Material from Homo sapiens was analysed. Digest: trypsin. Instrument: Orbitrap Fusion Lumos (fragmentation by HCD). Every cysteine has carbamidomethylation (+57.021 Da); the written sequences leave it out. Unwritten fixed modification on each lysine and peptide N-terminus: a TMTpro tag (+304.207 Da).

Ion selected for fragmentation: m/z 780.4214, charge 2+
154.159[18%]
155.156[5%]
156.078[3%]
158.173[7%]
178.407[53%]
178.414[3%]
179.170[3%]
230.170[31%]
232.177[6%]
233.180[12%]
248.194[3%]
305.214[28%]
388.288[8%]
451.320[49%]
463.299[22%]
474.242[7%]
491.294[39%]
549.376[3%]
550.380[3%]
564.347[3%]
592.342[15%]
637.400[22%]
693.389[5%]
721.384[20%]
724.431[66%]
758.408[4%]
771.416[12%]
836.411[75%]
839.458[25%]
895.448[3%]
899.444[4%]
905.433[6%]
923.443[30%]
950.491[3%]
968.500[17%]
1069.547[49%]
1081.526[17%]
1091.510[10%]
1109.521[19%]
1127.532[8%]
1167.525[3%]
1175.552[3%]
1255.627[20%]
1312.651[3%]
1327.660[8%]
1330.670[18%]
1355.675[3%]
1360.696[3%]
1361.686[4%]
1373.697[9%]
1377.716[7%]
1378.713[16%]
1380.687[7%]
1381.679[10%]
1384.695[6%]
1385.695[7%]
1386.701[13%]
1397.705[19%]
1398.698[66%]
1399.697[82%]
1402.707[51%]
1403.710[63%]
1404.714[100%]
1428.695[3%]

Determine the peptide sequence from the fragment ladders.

The precursor ion at m/z 780.4214 carries charge 2+, so its neutral mass is 1558.828 Da.

y series read C-terminus first; origin at water plus a proton (19.018):
y1 451.320: +432.302 = K(+304.21)
y2 637.400: +186.080 = W
y3 724.431: +87.031 = S
y4 839.458: +115.027 = D
y5 968.500: +129.042 = E
y6 1069.547: +101.047 = T
Intact peptide (MH+) less the final y ion: 490.29 = W with the terminal +304.21

For the b series, read from the N-terminus and start from a proton (1.007):
b1 491.294: +490.287 = W with the terminal +304.21
b2 592.342: +101.048 = T
b3 721.384: +129.042 = E
b4 836.411: +115.027 = D
b5 923.443: +87.032 = S
b6 1109.521: +186.078 = W
Gap from the last b ion to MH+ - H2O: 432.30 = K(+304.21)

The matched peptide reads WTEDSWK and has a calculated mass of 1558.828 Da.

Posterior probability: 99%
Labelled peaks: 305.214: whole tag; 451.320: y(1); 463.299: a(1); 491.294: b(1); 564.347: a(2); 592.342: b(2); 637.400: y(2); 693.389: a(3); 721.384: b(3); 724.431: y(3); 771.416: parent-H2O^2+; 836.411: b(4); 839.458: y(4); 895.448: a(5); 905.433: b(5)-H2O; 923.443: b(5); 950.491: y(5)-H2O; 968.500: y(5); 1069.547: y(6); 1081.526: a(6); 1091.510: b(6)-H2O; 1109.521: b(6)